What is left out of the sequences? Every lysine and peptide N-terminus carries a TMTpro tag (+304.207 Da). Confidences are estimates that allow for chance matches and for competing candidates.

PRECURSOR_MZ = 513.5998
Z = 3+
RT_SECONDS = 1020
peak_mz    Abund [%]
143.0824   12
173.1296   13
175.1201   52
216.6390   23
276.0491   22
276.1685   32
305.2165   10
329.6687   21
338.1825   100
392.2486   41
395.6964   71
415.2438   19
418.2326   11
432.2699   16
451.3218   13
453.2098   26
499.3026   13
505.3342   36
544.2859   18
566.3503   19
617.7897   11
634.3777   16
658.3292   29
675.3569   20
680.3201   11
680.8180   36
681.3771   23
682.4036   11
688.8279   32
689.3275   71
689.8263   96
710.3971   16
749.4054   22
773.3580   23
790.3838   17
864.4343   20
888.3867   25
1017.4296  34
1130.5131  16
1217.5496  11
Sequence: SLEDDNERTR
Probability correct: 0.99
Close rivals: none in contention
Modified residues: only the fixed ones
Monoisotopic mass: 1537.7657 Da
Precursor mass error: +7.7 ppm
Protein match: ERC protein 2 (Erc2, Q6PH08)
Position in protein: 321-330
Taxon: Mus musculus
Residues whose order the peaks leave open: N6-E7
Explained peaks:
m/z 175.12: y1
m/z 216.64: y3^2
m/z 276.17: y2
m/z 305.22: whole tag
m/z 329.67: y5-NH3^2
m/z 338.18: y5^2
m/z 392.25: b1
m/z 395.70: y6^2
m/z 415.24: y3-NH3
m/z 432.27: y3
m/z 453.21: y7^2
m/z 505.33: b2
m/z 544.29: y4-NH3
m/z 634.38: b3
m/z 658.33: y5-NH3
m/z 675.36: y5
m/z 749.41: b4
m/z 773.36: y6-NH3
m/z 790.38: y6
m/z 864.43: b5
m/z 888.39: y7-NH3
m/z 1017.43: y8-NH3
m/z 1130.51: y9-NH3

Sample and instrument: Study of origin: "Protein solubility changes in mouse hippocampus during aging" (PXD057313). The biological source of the sample is Mus musculus. Recorded for this sample: run type: fraction series; material: hippocampus; fraction: 11. The protease here was trypsin. MS2 spectra: HCD, acquired on Orbitrap Exploris 480.